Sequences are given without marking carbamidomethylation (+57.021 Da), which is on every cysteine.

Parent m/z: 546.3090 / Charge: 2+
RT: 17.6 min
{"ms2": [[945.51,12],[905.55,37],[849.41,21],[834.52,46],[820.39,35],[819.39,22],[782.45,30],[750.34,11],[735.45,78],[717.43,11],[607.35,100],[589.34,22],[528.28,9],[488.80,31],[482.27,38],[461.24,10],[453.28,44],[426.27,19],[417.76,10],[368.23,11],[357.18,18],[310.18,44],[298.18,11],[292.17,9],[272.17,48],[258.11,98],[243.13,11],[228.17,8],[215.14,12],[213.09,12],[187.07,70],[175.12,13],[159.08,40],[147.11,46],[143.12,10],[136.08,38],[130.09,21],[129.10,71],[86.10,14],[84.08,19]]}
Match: DAAVKPTVYK [99%]
Formula: C50H82N12O15 | Theoretical neutral mass: 1090.6023 Da | Share of listed intensity explained: 73% | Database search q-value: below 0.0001 | Organism: Toxoplasma gondii | Residues the ladder does not order: P6-V8
What each peak is: 84.08: Imm-K-NH3, 130.09: y1-NH3, 136.08: Imm-Y, 147.11: y1, 159.08: a2, 187.07: b2, 228.17: internal-VK, 258.11: b3, 292.17: y2-H2O, 298.18: internal-PTV, 310.18: y2, 357.18: b4, 368.23: y6++, 417.76: y7++, 426.27: internal-VKPT, 453.28: y8++, 461.24: internal-PTVY, 488.80: y9++, 589.34: y5-H2O, 607.35: y5, 717.43: y6-H2O, 735.45: y6, 782.45: b8, 834.52: y7, 905.55: y8, 945.51: b9

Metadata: The sample analysed here came from Toxoplasma gondii ME49. Proteins were cut into peptides with trypsin. Analysis was carried out on Orbitrap Eclipse.